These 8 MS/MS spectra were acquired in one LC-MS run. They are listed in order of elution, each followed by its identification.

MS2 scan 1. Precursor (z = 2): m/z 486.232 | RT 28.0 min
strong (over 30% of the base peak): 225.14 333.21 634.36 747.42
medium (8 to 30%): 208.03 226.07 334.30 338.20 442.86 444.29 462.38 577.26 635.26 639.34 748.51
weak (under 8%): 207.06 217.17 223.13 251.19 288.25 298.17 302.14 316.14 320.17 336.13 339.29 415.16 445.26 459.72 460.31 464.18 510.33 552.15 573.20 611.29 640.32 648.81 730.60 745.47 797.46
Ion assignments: 225.14 b(2), 747.42 y(6), 333.21 y(2), 634.36 y(5), 748.51 y(6) iso1, 338.20 b(3), 442.86 y(7)(2+), 639.34 b(6), 462.38 y(3), 577.26 y(4), 444.29 y(3)-H2O, 635.26 y(5) iso1, 316.14 y(2)-NH3, 640.32 b(6) iso1, 611.29 a(6), 207.06 b(2)-H2O, 320.17 b(3)-H2O, 510.33 b(5)
Match: SHLGN[Deamidated]EWK (confidence 99%)
Elemental formula: C43H62N12O14
Monoisotopic mass: 970.4508 Da
Source protein: Small ribosomal subunit protein uS12y (RPS23B, P49201)

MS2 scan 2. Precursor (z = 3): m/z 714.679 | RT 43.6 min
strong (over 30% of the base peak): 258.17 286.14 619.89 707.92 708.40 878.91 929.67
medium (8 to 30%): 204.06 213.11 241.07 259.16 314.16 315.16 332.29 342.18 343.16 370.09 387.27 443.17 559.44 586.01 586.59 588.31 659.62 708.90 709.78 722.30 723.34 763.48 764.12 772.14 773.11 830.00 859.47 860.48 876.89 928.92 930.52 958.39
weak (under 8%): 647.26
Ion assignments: 878.91 y(17)(2+), 258.17 a(2), 707.92 y(14)(2+), 619.89 y(18)(3+), 286.14 b(2), 859.47 y(8), 928.92 y(18)(2+), 559.44 y(6), 387.27 b(3), 314.16 y(3)-H2O, 659.62 y(13)(2+), 830.00 y(16)(2+), 958.39 y(9), 722.30 y(7), 204.06 y(2), 332.29 y(3), 860.48 y(8) iso1, 647.26 y(19)-NH3(3+)
Match: WVTPDEPGSSQVHYGAVQGK (confidence 99%)
Elemental formula: C95H140N26O31
Monoisotopic mass: 2141.0178 Da

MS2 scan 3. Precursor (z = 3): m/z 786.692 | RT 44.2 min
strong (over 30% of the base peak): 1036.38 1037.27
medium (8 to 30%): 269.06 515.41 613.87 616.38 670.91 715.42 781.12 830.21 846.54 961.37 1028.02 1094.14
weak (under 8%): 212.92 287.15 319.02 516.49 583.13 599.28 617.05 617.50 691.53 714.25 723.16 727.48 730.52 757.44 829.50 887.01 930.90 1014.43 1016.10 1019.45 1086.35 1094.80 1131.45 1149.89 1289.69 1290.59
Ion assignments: 1036.38 y(21)(2+), 515.41 y(5), 616.38 y(6), 715.42 y(7), 846.54 y(8), 781.12 prec-H2O(3+), 269.06 b(3)-H2O, 961.37 y(9), 617.05 y(12)(2+), 287.15 b(3), 319.02 y(3), 1131.45 y(11), 516.49 y(5) iso1, 1289.69 y(13), 887.01 y(18)(2+), 714.25 y(14)(2+), 599.28 y(6)-NH3
Match: ATNPDSN[Deamidated]GSSHGTGLDMVTPVSGR (confidence 85%)
Elemental formula: C94H152N30O39S
Monoisotopic mass: 2357.0554 Da

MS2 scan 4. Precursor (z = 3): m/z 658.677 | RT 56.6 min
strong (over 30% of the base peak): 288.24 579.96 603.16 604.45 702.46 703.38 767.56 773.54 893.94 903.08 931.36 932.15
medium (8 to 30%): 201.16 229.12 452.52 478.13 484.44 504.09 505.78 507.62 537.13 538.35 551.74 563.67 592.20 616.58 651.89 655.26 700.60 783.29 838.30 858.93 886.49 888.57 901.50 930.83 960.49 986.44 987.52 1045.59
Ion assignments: 773.54 y(6), 702.46 y(5), 931.36 y(16)(2+), 603.16 y(4), 288.24 y(2), 703.38 y(5) iso1, 986.44 b(9), 1045.59 y(9), 700.60 y(12)(2+), 537.13 b(10)(2+), 901.50 y(7), 651.89 y(11)(2+)
Match: LGTFRPEQGSQAVWELR (confidence 99%)
Elemental formula: C88H136N26O26
Monoisotopic mass: 1973.0119 Da

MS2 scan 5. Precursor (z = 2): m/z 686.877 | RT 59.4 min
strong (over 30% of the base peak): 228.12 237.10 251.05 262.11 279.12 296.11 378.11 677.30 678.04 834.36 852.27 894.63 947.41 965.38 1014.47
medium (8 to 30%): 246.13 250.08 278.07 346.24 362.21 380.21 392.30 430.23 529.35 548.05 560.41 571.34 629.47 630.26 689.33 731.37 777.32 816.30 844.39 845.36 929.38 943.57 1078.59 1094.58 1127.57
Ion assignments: 678.04 prec-H2O(2+), 279.12 b(2), 251.05 a(2), 1014.47 b(9), 228.12 y(2)-H2O, 894.63 y(8), 548.05 y(10)(2+), 246.13 y(2), 430.23 y(4), 731.37 b(6), 629.47 y(11)(2+), 943.57 b(8), 1127.57 b(10), 529.35 y(5), 362.21 b(3)-H2O, 380.21 b(3), 844.39 b(7), 1094.58 y(10)
Match: DYTVDHIVAIVK (confidence 99%)
Elemental formula: C63H101N15O19
Monoisotopic mass: 1371.7398 Da

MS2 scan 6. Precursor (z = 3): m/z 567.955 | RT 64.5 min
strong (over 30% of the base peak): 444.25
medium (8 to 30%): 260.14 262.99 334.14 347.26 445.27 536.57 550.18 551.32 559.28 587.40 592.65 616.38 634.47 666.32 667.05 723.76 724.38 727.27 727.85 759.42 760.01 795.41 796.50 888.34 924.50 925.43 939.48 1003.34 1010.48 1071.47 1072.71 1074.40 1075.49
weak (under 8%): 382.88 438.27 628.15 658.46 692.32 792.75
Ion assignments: 444.25 y(4), 445.27 y(4) iso1, 1071.47 y(9), 759.42 y(13)(2+), 795.41 y(7), 559.28 y(5), 723.76 y(12)(2+), 260.14 y(2), 536.57 y(9)(2+), 592.65 y(10)(2+), 796.50 y(7) iso1, 924.50 y(8), 666.32 y(11)(2+), 347.26 y(3), 658.46 y(6)
Match: ALADM[Oxidation]IFEHVDPSLK (confidence 99%)
Elemental formula: C76H120N18O24S
Monoisotopic mass: 1700.8444 Da

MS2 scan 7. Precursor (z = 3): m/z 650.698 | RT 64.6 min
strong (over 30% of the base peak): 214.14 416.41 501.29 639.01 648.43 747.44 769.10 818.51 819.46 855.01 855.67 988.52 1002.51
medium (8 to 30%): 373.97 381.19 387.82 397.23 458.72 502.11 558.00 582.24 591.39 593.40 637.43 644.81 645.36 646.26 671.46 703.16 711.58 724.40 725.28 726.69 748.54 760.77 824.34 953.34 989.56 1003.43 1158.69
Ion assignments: 648.43 y(6) or y(13)(2+), 988.52 y(10), 818.51 y(8), 214.14 a(2), 747.44 y(7), 855.01 y(18)(2+), 501.29 b(11)-H2O(2+), 819.46 y(8) iso1, 769.10 y(16)(2+), 591.39 y(5), 593.40 b(13)-H2O(2+), 558.00 b(12)-H2O(2+), 381.19 y(3), 748.54 y(7) iso1, 989.56 y(10) iso1, 1158.69 y(12), 671.46 b(15)-H2O(2+), 644.81 prec-H2O(3+), 637.43 b(7)-H2O
Match: QLGDLAGHGIGLAVGPIYAK (confidence 90%)
Elemental formula: C89H144N24O25
Monoisotopic mass: 1949.0734 Da

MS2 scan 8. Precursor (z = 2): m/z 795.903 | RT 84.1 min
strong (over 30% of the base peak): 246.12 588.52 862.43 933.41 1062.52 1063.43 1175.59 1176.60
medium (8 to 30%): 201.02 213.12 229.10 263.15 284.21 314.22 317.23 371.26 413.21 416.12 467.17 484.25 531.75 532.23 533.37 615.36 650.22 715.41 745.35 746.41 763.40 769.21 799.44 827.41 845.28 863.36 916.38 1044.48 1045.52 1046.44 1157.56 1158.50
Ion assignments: 1062.52 b(10), 1175.59 b(11), 1063.43 b(10) iso1, 246.12 y(2), 933.41 b(9), 1176.60 b(11) iso1, 862.43 b(8), 1158.50 b(11)-NH3, 1045.52 b(10)-NH3, 746.41 b(7)-NH3, 229.10 y(2)-NH3, 650.22 b(6), 1046.44 b(10)-NH3 iso1, 863.36 b(8) iso1, 763.40 b(7), 317.23 y(3), 916.38 b(9)-NH3, 745.35 b(7)-H2O, 1157.56 b(11)-H2O or y(11), 1044.48 b(10)-H2O, 416.12 b(4)-H2O, 263.15 b(2)
Match: FDGNSELVAELVALN (confidence 99%)
Elemental formula: C70H111N17O25
Monoisotopic mass: 1589.7937 Da

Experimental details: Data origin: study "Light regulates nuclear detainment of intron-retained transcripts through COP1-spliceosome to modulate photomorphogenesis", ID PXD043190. Material from Arabidopsis thaliana was analysed. The sample: genotype: DCS6 overexpression (YFP tag); treatment: immunoprecipitation bait DCS6 (YFP tag). Enzyme used for proteolysis: trypsin. Fragmentation by HCD; spectra measured on Orbitrap Fusion. Low-resolution MS/MS; allow 0.5 m/z on fragment masses.